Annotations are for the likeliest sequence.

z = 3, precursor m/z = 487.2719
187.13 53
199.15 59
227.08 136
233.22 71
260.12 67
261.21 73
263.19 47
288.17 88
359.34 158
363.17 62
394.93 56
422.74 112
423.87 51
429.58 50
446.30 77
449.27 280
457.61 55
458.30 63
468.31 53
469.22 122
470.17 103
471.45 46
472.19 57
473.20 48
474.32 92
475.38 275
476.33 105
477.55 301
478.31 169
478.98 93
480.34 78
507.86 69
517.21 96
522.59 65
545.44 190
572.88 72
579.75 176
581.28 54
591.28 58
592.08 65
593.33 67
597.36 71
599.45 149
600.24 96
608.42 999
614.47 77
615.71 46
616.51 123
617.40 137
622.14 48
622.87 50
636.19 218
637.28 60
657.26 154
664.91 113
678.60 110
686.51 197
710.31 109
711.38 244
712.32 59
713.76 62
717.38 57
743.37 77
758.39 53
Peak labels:
b2 227.08
y2 260.12
y3 or y7++ 359.34
y8++ 394.93
b9++ 422.74
y4 446.30
b10-H2O++ 449.27
y5 545.44
y6-NH3 599.45
y13-H2O++ 608.42
y6 616.51
y13++ 617.40
b14++ 657.26
y7 717.38
b8 743.37
Proposed sequence: ILADDGSATAVSVIK (very strong, 99%)
Elemental formula: C63H110N16O23
Theoretical neutral mass: 1458.7930 Da
Mass error: +0.6 ppm
Matched intensity: 38%
Order taken from the database: A3-S7, S12-V13

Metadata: Organisms in this study: Bathymodiolus thermophilus and Bathymodiolus azoricus. Conditions of this sample: material: gill tissue. The proteins were cleaved with trypsin. Fragment tolerance: 0.5 m/z.